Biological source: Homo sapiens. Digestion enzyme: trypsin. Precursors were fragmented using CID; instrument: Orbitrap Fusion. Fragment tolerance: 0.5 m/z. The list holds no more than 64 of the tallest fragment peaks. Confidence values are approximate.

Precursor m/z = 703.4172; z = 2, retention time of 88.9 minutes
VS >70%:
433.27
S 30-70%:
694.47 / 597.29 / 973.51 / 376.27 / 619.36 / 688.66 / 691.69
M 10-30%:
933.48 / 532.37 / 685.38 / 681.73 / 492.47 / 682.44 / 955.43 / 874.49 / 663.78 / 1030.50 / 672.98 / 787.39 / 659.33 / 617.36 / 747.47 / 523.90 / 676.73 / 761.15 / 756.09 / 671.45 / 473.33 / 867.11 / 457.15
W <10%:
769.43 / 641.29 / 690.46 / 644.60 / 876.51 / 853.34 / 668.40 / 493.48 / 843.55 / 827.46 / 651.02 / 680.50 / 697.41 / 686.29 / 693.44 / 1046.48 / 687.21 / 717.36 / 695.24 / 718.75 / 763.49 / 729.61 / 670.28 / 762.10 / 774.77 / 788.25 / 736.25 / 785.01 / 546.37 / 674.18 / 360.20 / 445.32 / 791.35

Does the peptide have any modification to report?
Yes - a TMT 6/10/11-plex tag on K11.

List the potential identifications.
1. LVFLGEQSVGK[TMT6plex], probability 99%

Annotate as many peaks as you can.
  376.27 y1
  433.27 y2
  532.37 y3
  619.36 y4
  747.47 y5
  876.51 y6
  933.48 y7
  1046.48 y8
  523.90 y8^2
  597.29 y9^2
  360.20 b3
  473.33 b4
  659.33 b6
  787.39 b7
  874.49 b8
  973.51 b9
  1030.50 b10
  641.29 b6-18
  769.43 b7-18
  955.43 b9-18
  445.32 a4
  694.47 prec-18^2
  788.25 b7 iso1

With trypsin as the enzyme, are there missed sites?
Missed cleavages: none.

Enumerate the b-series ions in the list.
b3, b4, b6, b7, b8, b9 and b10.

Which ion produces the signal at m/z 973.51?
m/z 973.51 is assigned as b9, that is, the first 9 residues (LVFLGEQSV), charge 1+.

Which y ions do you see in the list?
y1, y2, y3, y4, y5, y6, y7, y8 and y9.